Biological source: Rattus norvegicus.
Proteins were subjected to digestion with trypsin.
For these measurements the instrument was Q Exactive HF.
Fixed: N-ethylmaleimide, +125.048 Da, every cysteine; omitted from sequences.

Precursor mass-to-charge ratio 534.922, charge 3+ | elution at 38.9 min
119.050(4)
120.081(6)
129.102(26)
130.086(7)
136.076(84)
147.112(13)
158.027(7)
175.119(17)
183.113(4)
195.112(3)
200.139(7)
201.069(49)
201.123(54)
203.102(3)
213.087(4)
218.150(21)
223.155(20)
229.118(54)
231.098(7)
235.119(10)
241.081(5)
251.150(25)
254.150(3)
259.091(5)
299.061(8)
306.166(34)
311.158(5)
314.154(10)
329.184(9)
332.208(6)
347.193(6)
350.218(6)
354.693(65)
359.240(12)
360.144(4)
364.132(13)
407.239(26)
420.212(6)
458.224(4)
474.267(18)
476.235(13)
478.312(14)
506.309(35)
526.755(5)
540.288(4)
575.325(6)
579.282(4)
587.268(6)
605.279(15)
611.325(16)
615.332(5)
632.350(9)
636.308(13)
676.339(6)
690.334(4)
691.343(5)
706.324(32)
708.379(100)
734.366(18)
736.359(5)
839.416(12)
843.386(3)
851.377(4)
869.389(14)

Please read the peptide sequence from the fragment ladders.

Precursor m/z = 534.922, charge = 3+, neutral mass = 1601.744 Da.

y ladder (C-terminus first), start = water + proton (19.018):
y1 147.112: +128.094 = K
y2 218.150: +71.038 = A
y3 347.193: +129.043 = E
y4 476.235: +129.042 = E
y5 605.279: +129.044 = E
y6 706.324: +101.045 = T
y7 869.389: +163.065 = Y
MH+ minus the last y ion: 733.36 = a gap that this step does not resolve

b fragments, read from the N-terminus, starting with one proton (1.007):
b2 251.150: +250.143 = possibly H + L/I (order not shown)
b3 350.218: +99.068 = V
b4 407.239: +57.021 = G
b5 506.309: +99.070 = V
b6 734.366: +228.057 = C(+125.05)

Together the steps give {250.143}VGVCYTEEEAK, with each open stretch written as its mass.

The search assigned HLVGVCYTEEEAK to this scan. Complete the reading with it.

250.143 = HL (calculated 250.143)
Its calculated mass is 1601.740 Da, and the precursor gives 1601.744.

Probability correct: 99%
Matched peaks:
- 147.112: y1
- 218.150: y2
- 347.193: y3
- 476.235: y4
- 605.279: y5
- 706.324: y6
- 869.389: y7
- 251.150: b2
- 350.218: b3
- 407.239: b4
- 506.309: b5
- 734.366: b6
- 129.102: y1-H2O
- 130.086: y1-NH3
- 200.139: y2-H2O
- 201.123: y2-NH3
- 329.184: y3-H2O
- 458.224: y4-H2O
- 587.268: y5-H2O
- 851.377: y7-H2O
- 332.208: b3-H2O
- 223.155: a2
- 478.312: a5
- 203.102: TE-CO internal
- 213.087: TE-H2O internal
- 231.098: TE internal
- 241.081: EE-H2O internal
- 259.091: EE internal
- 136.076: immonium Y